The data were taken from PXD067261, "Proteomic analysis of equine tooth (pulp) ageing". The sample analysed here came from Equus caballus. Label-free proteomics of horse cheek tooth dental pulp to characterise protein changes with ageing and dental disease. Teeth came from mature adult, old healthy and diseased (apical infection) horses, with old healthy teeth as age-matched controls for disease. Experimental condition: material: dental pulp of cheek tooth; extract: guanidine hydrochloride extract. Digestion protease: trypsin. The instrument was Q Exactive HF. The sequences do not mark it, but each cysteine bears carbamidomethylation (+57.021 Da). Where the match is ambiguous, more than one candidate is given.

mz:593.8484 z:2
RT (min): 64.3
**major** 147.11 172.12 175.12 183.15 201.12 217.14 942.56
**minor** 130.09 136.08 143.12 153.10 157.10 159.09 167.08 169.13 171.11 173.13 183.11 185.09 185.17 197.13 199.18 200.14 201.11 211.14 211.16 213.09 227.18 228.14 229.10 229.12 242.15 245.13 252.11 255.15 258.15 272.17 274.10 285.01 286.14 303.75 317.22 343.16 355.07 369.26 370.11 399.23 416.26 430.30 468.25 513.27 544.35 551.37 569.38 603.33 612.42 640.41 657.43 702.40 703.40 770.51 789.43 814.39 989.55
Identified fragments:
y1-NH3	130.09
y1	147.11
a2	217.14
b2	245.13
internal-IGD	286.14
y3	317.22
internal-IGDI	399.23
y4	430.30
y5	544.35
y6	657.43
y7	770.51
y9	942.56
Match: MIGDIINLGLK
Confidence in the match: 99%
Elemental formula: C53H95N13O15S | Calculated monoisotopic mass: 1185.6791 Da | Explained intensity: 35% | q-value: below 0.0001 | From protein: Synemin (SYNM, A0A9L0S1K2) | Organism: Equus caballus